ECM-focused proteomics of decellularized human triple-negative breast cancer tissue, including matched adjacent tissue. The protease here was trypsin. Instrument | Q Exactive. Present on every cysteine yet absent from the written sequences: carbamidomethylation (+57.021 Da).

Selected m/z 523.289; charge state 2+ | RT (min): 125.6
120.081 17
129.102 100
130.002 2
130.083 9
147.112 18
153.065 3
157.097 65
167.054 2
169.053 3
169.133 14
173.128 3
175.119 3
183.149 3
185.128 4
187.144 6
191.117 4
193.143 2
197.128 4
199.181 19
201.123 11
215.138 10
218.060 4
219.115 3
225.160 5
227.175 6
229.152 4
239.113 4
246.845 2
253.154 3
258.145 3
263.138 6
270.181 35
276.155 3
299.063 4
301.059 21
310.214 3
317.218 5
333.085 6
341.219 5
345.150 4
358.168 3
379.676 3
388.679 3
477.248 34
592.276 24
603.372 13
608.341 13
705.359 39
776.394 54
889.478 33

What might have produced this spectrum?
(+43.01)-ILALDCGLK
Confidence: good

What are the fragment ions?
129.102 (a1) | 147.112 (y1) | 157.097 (b1) | 185.128 (internal LA) | 218.060 (internal CG) | 270.181 (b2) | 317.218 (y3) | 333.085 (internal DCG) | 341.219 (b3) | 477.248 (y4) | 592.276 (y5) | 705.359 (y6) | 776.394 (y7) | 889.478 (y8)